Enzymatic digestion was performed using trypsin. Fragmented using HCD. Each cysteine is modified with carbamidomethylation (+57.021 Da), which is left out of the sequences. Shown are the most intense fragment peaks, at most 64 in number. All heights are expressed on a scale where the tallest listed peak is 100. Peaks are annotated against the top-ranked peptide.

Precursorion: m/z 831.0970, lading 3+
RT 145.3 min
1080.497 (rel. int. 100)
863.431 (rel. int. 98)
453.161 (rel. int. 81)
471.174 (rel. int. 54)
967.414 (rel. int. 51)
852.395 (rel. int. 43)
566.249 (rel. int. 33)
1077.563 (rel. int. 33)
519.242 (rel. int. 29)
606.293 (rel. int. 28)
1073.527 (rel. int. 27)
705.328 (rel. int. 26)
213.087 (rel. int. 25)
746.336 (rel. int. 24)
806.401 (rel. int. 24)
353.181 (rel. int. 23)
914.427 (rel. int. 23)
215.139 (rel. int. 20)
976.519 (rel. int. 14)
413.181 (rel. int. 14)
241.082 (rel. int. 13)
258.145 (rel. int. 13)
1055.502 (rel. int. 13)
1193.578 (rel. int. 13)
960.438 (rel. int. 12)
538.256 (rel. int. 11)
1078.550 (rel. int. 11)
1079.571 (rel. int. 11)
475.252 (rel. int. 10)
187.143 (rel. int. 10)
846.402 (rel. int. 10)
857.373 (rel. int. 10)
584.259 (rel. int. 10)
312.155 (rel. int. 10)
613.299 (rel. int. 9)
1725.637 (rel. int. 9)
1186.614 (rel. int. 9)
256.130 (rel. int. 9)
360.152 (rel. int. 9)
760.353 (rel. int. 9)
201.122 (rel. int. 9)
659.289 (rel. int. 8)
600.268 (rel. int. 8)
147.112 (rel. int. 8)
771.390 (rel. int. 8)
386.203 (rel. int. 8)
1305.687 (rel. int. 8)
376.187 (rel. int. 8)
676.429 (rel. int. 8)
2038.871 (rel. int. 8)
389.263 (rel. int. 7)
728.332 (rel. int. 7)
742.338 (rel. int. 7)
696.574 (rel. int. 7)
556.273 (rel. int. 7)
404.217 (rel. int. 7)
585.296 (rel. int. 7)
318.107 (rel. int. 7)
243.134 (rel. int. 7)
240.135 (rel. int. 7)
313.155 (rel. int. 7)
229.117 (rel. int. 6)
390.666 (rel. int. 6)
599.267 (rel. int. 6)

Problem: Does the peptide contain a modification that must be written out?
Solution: None.

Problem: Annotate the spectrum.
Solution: 147.112 (y1), 475.252 (y4), 606.293 (y5), 863.431 (y8), 976.519 (y9), 1077.563 (y10), 243.134 (b2), 846.402 (b7), 960.438 (b8), 1073.527 (b9), 1186.614 (b10), 258.145 (y2-NH3), 353.181 (b3-H2O), 215.139 (a2)

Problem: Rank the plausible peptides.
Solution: {"ELQFEQANLIEVTLGSLMEAQK": 0.95}